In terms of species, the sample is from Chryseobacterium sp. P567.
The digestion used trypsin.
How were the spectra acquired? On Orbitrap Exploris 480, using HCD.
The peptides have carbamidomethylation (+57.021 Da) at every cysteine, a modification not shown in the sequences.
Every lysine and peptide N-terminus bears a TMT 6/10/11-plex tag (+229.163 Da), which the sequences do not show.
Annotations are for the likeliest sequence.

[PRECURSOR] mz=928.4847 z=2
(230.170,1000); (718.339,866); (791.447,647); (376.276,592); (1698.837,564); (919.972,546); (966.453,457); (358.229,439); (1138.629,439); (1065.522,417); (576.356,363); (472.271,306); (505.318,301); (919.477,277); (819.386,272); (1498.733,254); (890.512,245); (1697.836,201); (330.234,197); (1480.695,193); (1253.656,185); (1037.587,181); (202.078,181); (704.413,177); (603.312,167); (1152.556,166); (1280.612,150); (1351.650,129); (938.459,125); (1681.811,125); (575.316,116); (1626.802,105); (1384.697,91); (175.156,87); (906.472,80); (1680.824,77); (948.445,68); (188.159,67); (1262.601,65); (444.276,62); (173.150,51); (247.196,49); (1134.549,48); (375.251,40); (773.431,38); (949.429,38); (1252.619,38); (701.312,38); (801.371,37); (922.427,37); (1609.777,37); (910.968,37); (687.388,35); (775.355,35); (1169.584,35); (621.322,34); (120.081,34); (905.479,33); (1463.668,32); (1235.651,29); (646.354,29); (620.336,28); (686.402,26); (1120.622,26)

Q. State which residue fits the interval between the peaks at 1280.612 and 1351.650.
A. The residue matching the gap of 71.038 is alanine (A), residue mass 71.037.

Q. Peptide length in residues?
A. 12 residues.

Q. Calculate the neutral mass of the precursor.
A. By the relation M = (m/z − 1.00728) × 2, M is 1854.955 Da.

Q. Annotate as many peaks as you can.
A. 230.17 whole tag | 718.34 b4 | 791.45 y5 | 376.28 y1 | 919.97 precursor-NH3²⁺ | 966.45 b6 | 358.23 b1 | 1138.63 y8 | 1065.52 b7 | 576.36 y3 | 472.27 b2 | 505.32 y2 | 919.48 precursor-H2O²⁺ | 819.39 b5 | 1498.73 y11 | 890.51 y6 | 330.23 a1 | 1480.70 b11 | 1253.66 y9 | 1037.59 y7 | 704.41 y4 | 603.31 b3 | 1152.56 b8 | 1280.61 b9 | 1351.65 b10 | 938.46 a6 | 575.32 a3 | 1384.70 y10 | 948.45 b6-H2O | 1262.60 b9-H2O | 444.28 a2 | 1134.55 b8-H2O | 773.43 y5-H2O | 949.43 b6-NH3 | 1252.62 a9 | 701.31 b4-NH3 | 801.37 b5-H2O | 687.39 y4-NH3 | 120.08 imm. F | 1463.67 b11-NH3 | 1235.65 y9-H2O | 686.40 y4-H2O | 1120.62 y8-H2O

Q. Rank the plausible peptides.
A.
#1 QNMDTFVSQAEK [very high]

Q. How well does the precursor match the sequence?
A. Compared with the calculated m/z (928.4848), the error amounts to -0.2 ppm.

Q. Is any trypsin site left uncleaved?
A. Missed sites: 0.

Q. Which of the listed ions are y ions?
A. y1, y2, y3, y4, y5, y6, y7, y8, y9, y10 and y11.